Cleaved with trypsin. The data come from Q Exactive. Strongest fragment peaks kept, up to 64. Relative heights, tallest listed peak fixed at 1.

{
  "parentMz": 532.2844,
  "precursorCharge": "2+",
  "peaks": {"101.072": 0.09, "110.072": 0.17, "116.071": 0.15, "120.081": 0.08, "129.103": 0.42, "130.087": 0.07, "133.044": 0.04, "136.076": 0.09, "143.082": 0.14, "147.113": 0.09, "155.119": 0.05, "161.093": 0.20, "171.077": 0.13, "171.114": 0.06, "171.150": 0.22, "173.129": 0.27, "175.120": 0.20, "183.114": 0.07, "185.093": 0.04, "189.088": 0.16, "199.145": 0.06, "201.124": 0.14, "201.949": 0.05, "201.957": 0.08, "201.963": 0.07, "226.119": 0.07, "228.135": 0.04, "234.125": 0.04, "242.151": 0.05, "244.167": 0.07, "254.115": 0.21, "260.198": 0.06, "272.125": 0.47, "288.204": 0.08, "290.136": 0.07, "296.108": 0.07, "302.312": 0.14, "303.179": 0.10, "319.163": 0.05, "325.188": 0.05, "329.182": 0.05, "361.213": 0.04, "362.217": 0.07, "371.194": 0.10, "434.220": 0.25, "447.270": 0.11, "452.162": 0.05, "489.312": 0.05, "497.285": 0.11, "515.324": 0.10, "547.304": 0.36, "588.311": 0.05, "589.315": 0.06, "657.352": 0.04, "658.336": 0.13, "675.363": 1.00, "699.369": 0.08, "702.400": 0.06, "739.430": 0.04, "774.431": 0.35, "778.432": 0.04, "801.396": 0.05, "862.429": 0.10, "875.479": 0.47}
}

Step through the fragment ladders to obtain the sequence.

Since the precursor at m/z 532.2844 has charge 2+, its neutral mass is 1062.554 Da.

Reading the y ions from the C-terminus, with water plus a proton (19.018) as the start:
y1 175.120: +156.102 = R
y2 303.179: +128.059 = Q
y3 434.220: +131.041 = M
y4 547.304: +113.084 = L/I
y5 675.363: +128.059 = Q
y6 774.431: +99.068 = V
y7 875.479: +101.048 = T
Spacing between the final y ion and MH+: 188.08 = a gap, perhaps S + T

The b ions, taken from the N-terminus, build up from a proton (1.007):
b2 189.088: +188.081 = a gap, perhaps G + M, or S + T
b3 290.136: +101.048 = T

Combined: [gap 188.081]TVQLMQR. These steps give only the mass of each gap. I and L are not distinguished.

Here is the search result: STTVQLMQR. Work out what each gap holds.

The gap of 188.081 is ST, calculated 188.080.
The whole peptide comes to 1062.549 Da, against 1062.554 measured.

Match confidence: 0.99
Fragment ions:
  175.120 y1+
  303.179 y2+
  434.220 y3+
  547.304 y4+
  675.363 y5+
  774.431 y6+
  875.479 y7+
  189.088 b2+
  290.136 b3+
  658.336 y5-NH3+
  171.077 b2-H2O+
  272.125 b3-H2O+
  371.194 b4-H2O+
  161.093 a2+
  173.129 internal-TV-CO
  183.114 internal-TV-H2O
  201.124 internal-TV
  228.135 internal-VQ
  242.151 internal-QL
  329.182 internal-TVQ
  101.072 Imm-Q